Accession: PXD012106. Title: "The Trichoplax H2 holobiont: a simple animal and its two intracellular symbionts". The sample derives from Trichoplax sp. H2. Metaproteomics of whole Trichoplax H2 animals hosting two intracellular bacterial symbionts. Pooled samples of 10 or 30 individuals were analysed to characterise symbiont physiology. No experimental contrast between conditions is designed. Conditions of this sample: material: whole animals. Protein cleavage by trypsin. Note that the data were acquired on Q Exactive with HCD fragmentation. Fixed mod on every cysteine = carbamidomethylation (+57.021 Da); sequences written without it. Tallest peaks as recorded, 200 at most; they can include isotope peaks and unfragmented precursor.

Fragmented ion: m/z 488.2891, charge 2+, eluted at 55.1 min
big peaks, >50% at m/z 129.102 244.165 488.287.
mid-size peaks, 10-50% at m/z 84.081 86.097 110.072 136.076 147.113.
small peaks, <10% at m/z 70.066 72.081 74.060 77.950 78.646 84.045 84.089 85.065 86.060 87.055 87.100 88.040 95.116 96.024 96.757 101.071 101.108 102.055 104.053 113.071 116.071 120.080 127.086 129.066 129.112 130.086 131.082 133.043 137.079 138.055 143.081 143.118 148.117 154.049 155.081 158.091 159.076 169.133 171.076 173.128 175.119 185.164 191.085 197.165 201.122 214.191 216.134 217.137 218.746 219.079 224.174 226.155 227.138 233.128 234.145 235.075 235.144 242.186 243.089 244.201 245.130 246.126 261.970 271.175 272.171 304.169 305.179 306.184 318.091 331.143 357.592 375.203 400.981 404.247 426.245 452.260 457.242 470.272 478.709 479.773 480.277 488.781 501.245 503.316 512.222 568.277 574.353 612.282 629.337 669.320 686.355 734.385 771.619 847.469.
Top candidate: KICAVGISK 90%
PTMs: only the fixed ones
Chemical formula: C42H78N12O12S
Monoisotopic mass: 974.5583 Da
Precursor error: +5.5 ppm
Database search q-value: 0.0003
Source protein: Exportin-2 (TRIADDRAFT_29181, B3S4T6)
Residues: 725-733
Precursor neutral mass: 974.564 Da
Ion assignments: 72.08: Imm-V, 84.08: Imm-K-NH3, 86.10: Imm-L/I, 87.10: Imm-L/I M+1, 101.11: a1, 129.10: y1-H2O, 130.09: y1-NH3, 133.04: Imm-C(cam), 147.11: y1, 148.12: y1 M+1, 214.19: a2, 216.13: y2-H2O, 224.17: b2-H2O, 234.15: y2, 242.19: b2, 404.25: y4, 479.77: parent-NH3^2, 480.28: parent-NH3^2 M+1, 488.29: parent^2, 503.32: y5, 574.35: y6, 629.34: b6, 734.39: y7, 847.47: y8